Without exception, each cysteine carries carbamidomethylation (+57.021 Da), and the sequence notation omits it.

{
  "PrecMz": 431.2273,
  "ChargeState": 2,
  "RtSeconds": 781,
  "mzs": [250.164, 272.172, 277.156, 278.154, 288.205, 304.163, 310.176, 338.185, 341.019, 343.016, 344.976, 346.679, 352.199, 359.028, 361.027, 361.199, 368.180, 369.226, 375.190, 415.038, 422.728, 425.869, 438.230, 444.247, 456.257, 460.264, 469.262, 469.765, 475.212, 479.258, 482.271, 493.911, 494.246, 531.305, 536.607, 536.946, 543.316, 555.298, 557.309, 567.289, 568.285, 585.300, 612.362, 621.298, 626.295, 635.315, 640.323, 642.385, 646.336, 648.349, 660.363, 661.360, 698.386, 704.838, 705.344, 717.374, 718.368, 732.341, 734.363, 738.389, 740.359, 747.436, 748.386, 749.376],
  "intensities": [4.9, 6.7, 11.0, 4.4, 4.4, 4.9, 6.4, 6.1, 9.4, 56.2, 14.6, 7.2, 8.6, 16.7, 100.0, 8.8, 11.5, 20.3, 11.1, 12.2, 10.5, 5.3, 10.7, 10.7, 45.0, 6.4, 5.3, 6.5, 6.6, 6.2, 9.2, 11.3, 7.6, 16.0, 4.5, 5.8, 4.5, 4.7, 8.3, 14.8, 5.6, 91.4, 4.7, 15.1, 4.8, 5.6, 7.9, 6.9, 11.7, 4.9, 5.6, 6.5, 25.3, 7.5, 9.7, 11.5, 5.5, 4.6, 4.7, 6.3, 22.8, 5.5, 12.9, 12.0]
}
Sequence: YLESPPR (very strong)
Mass error: +1.0 ppm | Explained intensity: 27% | Bonds covered: 5 of 6 | From protein: Conserved domain protein (MXAN_2993, Q1D821) | Species: Myxococcus xanthus | Measured neutral mass: 860.440 Da | Stretches of unproven order: P6-R7
Matched peaks: 585.300 y5, 456.257 y4, 698.386 y6, 369.226 y3, 567.289 y5-18, 277.156 b2, 352.199 y3-17, 272.172 y2

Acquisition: Species: Myxococcus xanthus DK 1622. Experimental condition: strain: DK1622 background; material: cells. The proteins underwent trypsin digestion. Tandem mass spectra were obtained on Orbitrap Exploris 480 by means of HCD fragmentation.